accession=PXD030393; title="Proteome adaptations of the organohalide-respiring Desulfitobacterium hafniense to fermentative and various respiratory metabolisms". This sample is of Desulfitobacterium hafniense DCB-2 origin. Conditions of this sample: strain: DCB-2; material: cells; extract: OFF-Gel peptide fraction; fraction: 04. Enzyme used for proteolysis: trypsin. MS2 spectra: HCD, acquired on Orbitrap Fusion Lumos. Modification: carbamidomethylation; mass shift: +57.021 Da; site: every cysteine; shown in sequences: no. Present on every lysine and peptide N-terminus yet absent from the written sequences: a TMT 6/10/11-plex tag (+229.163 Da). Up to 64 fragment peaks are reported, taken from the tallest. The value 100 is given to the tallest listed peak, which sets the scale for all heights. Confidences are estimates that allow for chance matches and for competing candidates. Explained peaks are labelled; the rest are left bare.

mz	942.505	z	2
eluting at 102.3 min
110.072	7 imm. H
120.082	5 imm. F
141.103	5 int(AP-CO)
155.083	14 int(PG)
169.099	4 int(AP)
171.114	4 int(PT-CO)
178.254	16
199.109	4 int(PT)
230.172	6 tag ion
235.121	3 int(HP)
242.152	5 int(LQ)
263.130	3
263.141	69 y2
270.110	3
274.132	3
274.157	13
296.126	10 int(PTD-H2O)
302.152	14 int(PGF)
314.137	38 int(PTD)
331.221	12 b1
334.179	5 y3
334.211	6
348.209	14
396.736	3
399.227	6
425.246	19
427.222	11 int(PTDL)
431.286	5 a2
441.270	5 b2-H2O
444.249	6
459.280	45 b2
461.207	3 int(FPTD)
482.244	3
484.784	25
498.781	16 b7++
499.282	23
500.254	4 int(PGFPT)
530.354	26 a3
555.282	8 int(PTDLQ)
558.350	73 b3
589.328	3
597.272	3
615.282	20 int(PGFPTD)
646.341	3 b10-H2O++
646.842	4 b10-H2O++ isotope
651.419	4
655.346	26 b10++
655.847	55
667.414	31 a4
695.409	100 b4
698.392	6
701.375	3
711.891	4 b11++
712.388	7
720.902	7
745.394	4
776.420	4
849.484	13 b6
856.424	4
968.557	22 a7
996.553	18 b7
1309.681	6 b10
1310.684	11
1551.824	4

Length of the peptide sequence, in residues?
15 amino acid residues.

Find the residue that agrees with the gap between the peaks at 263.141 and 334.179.
It works out to 71.038, which fits alanine (A) (residue mass 71.037).

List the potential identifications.
TQVHPGFPTDLQAPF
Conf.: 99%

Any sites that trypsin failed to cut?
There are none.

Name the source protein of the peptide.
UDP-N-acetylglucosamine 1-carboxyvinyltransferase (murA, B8FZ31), residues 295 to 309.

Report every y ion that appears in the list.
y2 and y3.

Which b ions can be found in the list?
b1, b2, b3, b4, b6, b7, b10 and b11.